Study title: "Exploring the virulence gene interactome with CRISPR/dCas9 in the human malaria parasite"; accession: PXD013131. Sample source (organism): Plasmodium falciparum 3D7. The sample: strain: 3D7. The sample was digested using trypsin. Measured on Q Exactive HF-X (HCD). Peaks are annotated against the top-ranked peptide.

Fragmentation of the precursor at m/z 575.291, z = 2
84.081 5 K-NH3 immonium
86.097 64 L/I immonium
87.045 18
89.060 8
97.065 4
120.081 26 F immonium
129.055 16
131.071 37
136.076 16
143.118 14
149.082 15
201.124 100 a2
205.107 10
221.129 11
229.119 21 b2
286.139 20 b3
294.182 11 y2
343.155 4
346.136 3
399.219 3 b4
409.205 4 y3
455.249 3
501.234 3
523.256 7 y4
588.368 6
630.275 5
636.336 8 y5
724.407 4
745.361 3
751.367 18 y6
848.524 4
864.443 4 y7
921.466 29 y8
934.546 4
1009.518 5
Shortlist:
* DIGIDINDFK | secure, 99%
Calculated monoisotopic mass: 1148.5714 Da | Intensity explained: 62% | From protein: Uncharacterized protein (PF3D7_1458300, Q8IKP8) | Position in protein: 1359-1368 | Taxon: Plasmodium falciparum | Precursor neutral mass: 1148.567 Da | Order not fixed by the main ion series: D1-I2, F9-K10